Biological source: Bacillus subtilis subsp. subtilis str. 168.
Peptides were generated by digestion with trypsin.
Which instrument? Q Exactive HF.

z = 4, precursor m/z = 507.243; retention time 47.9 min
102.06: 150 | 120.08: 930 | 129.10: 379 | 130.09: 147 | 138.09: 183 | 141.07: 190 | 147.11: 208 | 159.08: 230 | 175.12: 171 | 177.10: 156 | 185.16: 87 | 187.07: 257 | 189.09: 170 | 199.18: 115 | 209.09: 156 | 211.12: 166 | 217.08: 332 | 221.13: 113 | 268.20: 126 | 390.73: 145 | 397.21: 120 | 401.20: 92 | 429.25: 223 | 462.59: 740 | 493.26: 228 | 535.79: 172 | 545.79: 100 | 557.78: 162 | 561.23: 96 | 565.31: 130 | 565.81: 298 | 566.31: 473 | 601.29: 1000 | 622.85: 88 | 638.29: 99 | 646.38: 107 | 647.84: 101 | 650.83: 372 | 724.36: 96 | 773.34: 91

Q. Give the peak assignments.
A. y(1) +K 147.11, y(2)(2+) +Q 138.09, y(4) +PG 429.25, y(9)(2+) 493.26, y(10)(2+) +E 557.78, y(11)(2+) +S 601.29, y(11)(3+) 401.20, y(12)(2+) +V 650.83, y(13)(2+) +F 724.36, b(2) +GE 187.07, y(1)-18 129.10, y(1)-17 130.09, b(6)-18 561.23, a(2) 159.08, internal TS 189.09, internal SE 217.08, imm. E 102.06, imm. F 120.08

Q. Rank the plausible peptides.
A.
1. GEGFTSFVSEGDRVEPGQK | secure, 99%

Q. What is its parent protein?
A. PTS system glucose-specific EIICBA component (ptsG, P20166), residues 630 to 648.